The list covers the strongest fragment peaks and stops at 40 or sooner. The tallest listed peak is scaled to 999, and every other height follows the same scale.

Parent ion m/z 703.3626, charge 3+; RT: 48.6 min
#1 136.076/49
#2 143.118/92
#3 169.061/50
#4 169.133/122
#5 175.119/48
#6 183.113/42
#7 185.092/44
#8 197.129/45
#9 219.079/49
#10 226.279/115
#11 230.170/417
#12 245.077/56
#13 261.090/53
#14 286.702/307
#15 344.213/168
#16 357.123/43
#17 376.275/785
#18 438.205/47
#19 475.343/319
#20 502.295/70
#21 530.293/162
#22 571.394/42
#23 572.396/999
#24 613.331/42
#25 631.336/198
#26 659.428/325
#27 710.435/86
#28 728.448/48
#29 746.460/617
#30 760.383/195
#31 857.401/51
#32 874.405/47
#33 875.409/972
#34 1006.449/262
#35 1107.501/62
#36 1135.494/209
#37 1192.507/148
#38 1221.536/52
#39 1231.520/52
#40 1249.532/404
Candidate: [+229.1629]-NWTEDMEGGISSPVK[+229.1629] [secure, 99%]
Formula: C86[13C]8H148N20[15N]2O30S
Mass error: -0.1 ppm
Matched intensity: 91%
Backbone bonds with an ion: 14 of 14
Residues the ladder does not order: none
Peak annotations: 376.275 is y1 | 475.343 is y2 | 572.396 is y3 | 286.702 is y3++ | 659.428 is y4 | 746.460 is y5 | 344.213 is b1 | 530.293 is b2 | 631.336 is b3 | 760.383 is b4 | 875.409 is b5 | 1006.449 is b6 | 1135.494 is b7 | 1192.507 is b8 | 1249.532 is b9 | 728.448 is y5-H2O | 613.331 is b3-H2O | 857.401 is b5-H2O | 1231.520 is b9-H2O | 502.295 is a2 | 1107.501 is a7 | 1221.536 is a9 | 169.133 is internal PV-CO | 185.092 is internal SP | 197.129 is internal PV | 245.077 is internal ED | 261.090 is internal ME | 230.170 is intact tag

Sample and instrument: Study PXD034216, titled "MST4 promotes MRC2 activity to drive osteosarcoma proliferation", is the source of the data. The sample is from Homo sapiens. The sample: strain: SaOS-2; material: osteosarcoma cells; tmt mix: MST4 overexpression and empty vector control, three replicates each. The digest was prepared with trypsin. Run on Orbitrap Fusion, fragmented with HCD.